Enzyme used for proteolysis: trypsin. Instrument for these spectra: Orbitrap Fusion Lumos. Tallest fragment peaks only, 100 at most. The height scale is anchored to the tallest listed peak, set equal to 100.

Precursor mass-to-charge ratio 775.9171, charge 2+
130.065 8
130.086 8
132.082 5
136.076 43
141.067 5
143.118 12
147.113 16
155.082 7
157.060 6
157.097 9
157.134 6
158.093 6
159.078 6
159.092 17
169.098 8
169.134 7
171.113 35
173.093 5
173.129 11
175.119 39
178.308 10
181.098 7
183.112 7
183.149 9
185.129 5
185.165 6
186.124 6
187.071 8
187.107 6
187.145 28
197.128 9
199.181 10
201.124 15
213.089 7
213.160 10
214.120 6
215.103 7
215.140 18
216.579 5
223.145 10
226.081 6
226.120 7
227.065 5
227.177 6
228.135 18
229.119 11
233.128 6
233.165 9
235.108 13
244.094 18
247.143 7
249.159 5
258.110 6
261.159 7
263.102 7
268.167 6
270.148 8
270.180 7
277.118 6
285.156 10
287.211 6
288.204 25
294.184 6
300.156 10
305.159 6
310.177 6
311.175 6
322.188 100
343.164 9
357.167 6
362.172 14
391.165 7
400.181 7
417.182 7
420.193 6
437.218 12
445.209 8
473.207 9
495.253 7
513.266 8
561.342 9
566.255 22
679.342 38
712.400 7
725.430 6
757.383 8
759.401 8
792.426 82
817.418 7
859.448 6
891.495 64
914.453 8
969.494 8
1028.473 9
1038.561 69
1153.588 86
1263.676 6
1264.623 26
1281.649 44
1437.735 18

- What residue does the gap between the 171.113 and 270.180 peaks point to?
  A residue mass of 99.068, that of valine (V), matches the observed gap of 99.067.

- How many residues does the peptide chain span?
  Residues: 13.

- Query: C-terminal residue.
  Residue: arginine (R).

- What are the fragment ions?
  175.119,y1 +R
322.188,y2 +F
437.218,y3 +D
566.255,y4 +E
679.342,y5 +L
792.426,y6 +L
891.495,y7 +V
1038.561,y8 +F
1153.588,y9 +D
1281.649,y10 +Q
1437.735,y12 +GV
171.113,b2 +IG
270.180,b3 +V
513.266,b5 +QD
759.401,b7 +FV
158.093,y1-NH3
305.159,y2-NH3
420.193,y3-NH3
1264.623,y10-NH3
495.253,b5-H2O
143.118,a2
157.097,int(GV)
185.165,int(VL-CO)
199.181,int(LL-CO)
213.160,int(VL)
227.177,int(LL)
228.135,int(VQ)
235.108,int(DF-CO)
244.094,int(QD)
247.143,int(FV)
263.102,int(DF)
285.156,int(GVQ)
343.164,int(VQD)
362.172,int(DFV)
400.181,int(GVQD)

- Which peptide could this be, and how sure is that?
  IGVQDFVLLEDFR
Estimated probability: 0.99